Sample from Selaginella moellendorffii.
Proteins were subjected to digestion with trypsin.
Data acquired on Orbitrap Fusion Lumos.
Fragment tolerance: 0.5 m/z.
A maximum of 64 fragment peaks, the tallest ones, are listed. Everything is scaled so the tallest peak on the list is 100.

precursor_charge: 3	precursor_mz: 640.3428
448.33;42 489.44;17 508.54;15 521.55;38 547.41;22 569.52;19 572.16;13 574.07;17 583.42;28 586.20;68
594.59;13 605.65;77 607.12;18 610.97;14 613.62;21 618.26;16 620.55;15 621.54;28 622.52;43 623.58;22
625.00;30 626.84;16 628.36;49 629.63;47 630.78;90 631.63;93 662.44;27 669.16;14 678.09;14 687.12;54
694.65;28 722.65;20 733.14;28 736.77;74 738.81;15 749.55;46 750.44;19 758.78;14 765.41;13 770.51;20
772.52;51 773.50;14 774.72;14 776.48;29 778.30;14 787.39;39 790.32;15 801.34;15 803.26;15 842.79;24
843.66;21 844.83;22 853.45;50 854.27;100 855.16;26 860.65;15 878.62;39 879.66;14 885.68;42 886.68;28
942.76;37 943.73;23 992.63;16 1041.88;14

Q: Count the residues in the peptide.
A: Its length is 17 residues.

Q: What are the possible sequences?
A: KIVELPYVVESDVTDGR, very strong

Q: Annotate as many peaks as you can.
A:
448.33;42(y(4)) 489.44;17(y(9)^2) 508.54;15(none) 521.55;38(b(9)^2) 547.41;22(y(5)) 569.52;19(none) 572.16;13(none) 574.07;17(none) 583.42;28(none) 586.20;68(b(10)^2)
594.59;13(none) 605.65;77(none) 607.12;18(none) 610.97;14(none) 613.62;21(none) 618.26;16(none) 620.55;15(y(11)^2 or b(11)-18^2) 621.54;28(none) 622.52;43(none) 623.58;22(none)
625.00;30(none) 626.84;16(none) 628.36;49(none) 629.63;47(b(11)^2) 630.78;90(none) 631.63;93(none) 662.44;27(y(6)) 669.16;14(y(12)^2) 678.09;14(none) 687.12;54(b(12)^2)
694.65;28(none) 722.65;20(none) 733.14;28(none) 736.77;74(b(13)^2) 738.81;15(none) 749.55;46(y(7)) 750.44;19(y(7) M+1) 758.78;14(none) 765.41;13(none) 770.51;20(none)
772.52;51(none) 773.50;14(none) 774.72;14(none) 776.48;29(none) 778.30;14(none) 787.39;39(b(14)^2) 790.32;15(y(14)^2) 801.34;15(none) 803.26;15(none) 842.79;24(none)
843.66;21(none) 844.83;22(b(15)^2) 853.45;50(none) 854.27;100(none) 855.16;26(none) 860.65;15(none) 878.62;39(y(8)) 879.66;14(y(8) M+1) 885.68;42(none) 886.68;28(none)
942.76;37(b(8)) 943.73;23(b(8) M+1) 992.63;16(none) 1041.88;14(b(9))

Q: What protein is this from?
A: Phosphoglycerate kinase (SELMODRAFT_442818, D8RWD7), residues 301 to 317; the same sequence is also encoded elsewhere (other genes: 1).

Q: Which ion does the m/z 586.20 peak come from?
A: Ion: b(10)^2. m/z: 586.20. Corresponds to the first 10 residues (KIVELPYVVE), charge 2+.